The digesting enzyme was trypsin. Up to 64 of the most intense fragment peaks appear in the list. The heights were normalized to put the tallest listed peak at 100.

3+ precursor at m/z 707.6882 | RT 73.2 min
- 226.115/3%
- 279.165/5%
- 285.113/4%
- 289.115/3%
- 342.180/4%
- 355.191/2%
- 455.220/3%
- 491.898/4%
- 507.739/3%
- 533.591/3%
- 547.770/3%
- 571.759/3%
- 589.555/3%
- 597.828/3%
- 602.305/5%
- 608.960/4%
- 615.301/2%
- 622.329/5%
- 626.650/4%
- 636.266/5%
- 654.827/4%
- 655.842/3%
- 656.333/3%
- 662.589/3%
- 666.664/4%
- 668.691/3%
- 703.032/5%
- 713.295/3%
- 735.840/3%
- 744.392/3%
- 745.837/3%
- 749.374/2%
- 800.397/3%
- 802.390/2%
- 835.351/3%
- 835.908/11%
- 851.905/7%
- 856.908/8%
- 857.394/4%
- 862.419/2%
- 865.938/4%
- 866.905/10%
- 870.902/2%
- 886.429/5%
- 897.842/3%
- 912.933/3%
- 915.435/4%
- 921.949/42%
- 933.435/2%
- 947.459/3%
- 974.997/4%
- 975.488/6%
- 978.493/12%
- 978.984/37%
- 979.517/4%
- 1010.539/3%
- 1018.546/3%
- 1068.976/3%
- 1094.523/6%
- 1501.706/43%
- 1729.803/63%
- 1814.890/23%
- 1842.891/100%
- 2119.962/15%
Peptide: ATAQTDNVHRPFYPMLIF
Confidence in the match: uncertain
Observed mass: 2120.043 Da
Fragment ions:
m/z 279.17: y2
m/z 626.65: y15³⁺
m/z 975.00: y16²⁺
m/z 1094.52: b10
m/z 547.77: b10²⁺
m/z 1501.71: b13
m/z 1729.80: b15
m/z 1842.89: b16
m/z 921.95: b16²⁺
m/z 978.49: b17²⁺
m/z 226.12: b3-H2O
m/z 455.22: b5-H2O
m/z 856.91: b15-NH3²⁺
m/z 912.93: b16-H2O²⁺
m/z 1814.89: a16